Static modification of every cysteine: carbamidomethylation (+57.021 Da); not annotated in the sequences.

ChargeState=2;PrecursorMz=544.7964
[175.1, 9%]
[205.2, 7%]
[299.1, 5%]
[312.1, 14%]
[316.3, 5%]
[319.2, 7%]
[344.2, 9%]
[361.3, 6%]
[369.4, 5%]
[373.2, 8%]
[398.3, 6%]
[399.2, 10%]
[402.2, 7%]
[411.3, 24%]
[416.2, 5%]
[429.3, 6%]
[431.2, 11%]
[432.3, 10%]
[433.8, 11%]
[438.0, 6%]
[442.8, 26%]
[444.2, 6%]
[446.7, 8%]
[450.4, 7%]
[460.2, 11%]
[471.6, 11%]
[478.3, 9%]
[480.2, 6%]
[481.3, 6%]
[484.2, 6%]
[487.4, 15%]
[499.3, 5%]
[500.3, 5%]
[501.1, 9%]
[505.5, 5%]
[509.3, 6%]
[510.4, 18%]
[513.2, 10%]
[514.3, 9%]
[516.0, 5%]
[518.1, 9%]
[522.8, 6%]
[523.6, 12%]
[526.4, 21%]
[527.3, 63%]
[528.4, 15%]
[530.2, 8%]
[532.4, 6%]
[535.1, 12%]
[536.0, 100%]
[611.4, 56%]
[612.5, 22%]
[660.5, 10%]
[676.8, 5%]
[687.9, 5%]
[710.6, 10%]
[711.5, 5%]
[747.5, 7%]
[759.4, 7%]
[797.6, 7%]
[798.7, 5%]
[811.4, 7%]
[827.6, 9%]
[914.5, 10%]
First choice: FGSSVTVVHR [confident]
Mods: none
Formula: C48H77N15O14
Calculated monoisotopic mass: 1087.5774 Da
Share of listed intensity explained: 47%
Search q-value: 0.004
Neutral mass: 1087.578 Da
Residues the ladder does not order: none
Assignments: 175.1 -> y1 | 205.2 -> b2 | 312.1 -> y2 | 361.3 -> b4-H2O | 399.2 -> y7^2 | 411.3 -> y3 | 442.8 -> y8^2 | 460.2 -> b5-H2O | 471.6 -> y9^2 | 478.3 -> b5 | 510.4 -> y4 | 536.0 -> prec-H2O^2 | 611.4 -> y5 | 612.5 -> y5+i | 660.5 -> b7-H2O | 710.6 -> y6 | 711.5 -> y6+i | 797.6 -> y7 | 914.5 -> b9

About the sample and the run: Sample details: organism: Homo sapiens; material: ancient dental calculus; protein fraction: insoluble (GuHCl). The digesting enzyme was trypsin. MS2 resolution: low (0.5 m/z tolerance).